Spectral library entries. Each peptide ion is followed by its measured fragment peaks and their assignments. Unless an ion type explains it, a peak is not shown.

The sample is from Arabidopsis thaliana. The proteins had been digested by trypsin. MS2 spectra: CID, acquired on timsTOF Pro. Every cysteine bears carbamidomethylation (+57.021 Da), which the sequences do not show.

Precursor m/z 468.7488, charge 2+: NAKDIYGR
357.219	1	internal-KDI
378.183	8	y3-17
395.211	15	y3
412.189	2	b4-17
429.214	5	b4
491.264	1	y4-17
508.298	40	y4
623.326	100	y5
734.402	8	y6-17
751.419	47	y6
822.461	14	y7
936.503	28	p
Assignment confidence: near certain

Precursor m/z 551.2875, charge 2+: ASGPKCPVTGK
301.150	3	b6^2
305.184	5	y3
443.753	11	y8^2
501.316	5	y5
515.783	3	y10^2
542.299	2	p-18^2
601.291	10	b6
661.344	4	y6
769.407	7	a8
797.396	7	b8
886.484	3	y8
898.462	3	b9
943.512	13	y9
1101.587	100	p
Assignment confidence: near certain